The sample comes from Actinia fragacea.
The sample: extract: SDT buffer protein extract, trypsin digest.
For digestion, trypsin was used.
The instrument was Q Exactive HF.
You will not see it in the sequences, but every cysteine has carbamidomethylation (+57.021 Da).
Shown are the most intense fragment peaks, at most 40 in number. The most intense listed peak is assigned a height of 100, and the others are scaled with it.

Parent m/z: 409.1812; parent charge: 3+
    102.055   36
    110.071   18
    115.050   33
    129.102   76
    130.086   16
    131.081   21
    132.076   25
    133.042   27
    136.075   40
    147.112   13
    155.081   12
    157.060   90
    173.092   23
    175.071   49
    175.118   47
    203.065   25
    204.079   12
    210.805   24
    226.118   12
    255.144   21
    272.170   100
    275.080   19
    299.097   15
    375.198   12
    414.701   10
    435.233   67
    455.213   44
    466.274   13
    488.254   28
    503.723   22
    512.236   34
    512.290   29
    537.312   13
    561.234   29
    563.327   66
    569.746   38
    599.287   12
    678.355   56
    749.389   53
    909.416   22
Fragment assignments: 175.118 is y1+ +R | 272.170 is y2+ +P | 435.233 is y3+ +Y | 563.327 is y4+ +K | 678.355 is y5+ +D | 749.389 is y6+ +A | 375.198 is y6++ | 909.416 is y7+ +C | 455.213 is y7++ | 512.236 is y8++ +N | 569.746 is y9++ +D | 203.065 is b2+ +SD | 255.144 is y2-NH3+ | 503.723 is y8-NH3++ | 561.234 is y9-NH3++ | 299.097 is b3-H2O+ | 175.071 is a2+ | 275.080 is int NC | 133.042 is imm(C(cam)) | 136.075 is imm(Y)
First choice: SDNCADKYPR
Assignment confidence: 0.99
Chemical formula: C49H76N16O19S; Error: +2.0 ppm; Explained intensity: 60%; Bond coverage: 9 of 9; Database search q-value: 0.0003; Precursor neutral mass: 1224.522 Da; Order not shown by the fragments: none